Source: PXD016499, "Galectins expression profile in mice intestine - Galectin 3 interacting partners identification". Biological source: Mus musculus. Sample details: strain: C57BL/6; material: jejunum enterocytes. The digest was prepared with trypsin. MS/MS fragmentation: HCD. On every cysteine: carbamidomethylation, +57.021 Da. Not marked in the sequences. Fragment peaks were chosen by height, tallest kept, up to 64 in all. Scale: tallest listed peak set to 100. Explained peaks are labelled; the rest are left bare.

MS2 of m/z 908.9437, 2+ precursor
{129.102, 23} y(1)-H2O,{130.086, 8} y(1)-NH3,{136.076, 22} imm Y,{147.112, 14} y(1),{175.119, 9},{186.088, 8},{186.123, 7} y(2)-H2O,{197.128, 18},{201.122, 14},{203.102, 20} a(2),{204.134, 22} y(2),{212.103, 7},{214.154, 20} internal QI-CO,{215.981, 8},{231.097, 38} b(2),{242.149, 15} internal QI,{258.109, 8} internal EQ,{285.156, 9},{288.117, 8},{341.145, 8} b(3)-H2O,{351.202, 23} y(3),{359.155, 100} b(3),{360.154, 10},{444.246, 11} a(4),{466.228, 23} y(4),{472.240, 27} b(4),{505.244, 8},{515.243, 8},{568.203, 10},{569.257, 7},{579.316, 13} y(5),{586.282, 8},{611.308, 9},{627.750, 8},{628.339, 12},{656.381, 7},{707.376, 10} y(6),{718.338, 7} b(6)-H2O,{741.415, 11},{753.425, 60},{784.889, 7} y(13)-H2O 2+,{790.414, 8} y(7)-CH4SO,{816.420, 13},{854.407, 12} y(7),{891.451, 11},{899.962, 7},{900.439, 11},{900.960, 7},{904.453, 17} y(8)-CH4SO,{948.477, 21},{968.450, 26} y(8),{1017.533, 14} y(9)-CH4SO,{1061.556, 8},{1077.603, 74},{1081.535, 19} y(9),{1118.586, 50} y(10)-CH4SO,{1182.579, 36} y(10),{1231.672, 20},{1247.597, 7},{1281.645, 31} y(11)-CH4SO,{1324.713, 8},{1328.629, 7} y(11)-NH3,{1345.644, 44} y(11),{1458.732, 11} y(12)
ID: TEQIYTLNM(+15.99)QLDFGK - 0.99
Modified residues: oxidation on M9
Theoretical neutral mass: 1815.8713 Da
Precursor error: +0.9 ppm
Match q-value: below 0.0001
Source protein: Rho guanine nucleotide exchange factor 16 (Arhgef16, Q3U5C8)
Protein positions: 479-493
Organism: Mus musculus
Measured neutral mass: 1815.873 Da
Residues the ladder does not order: T1-E2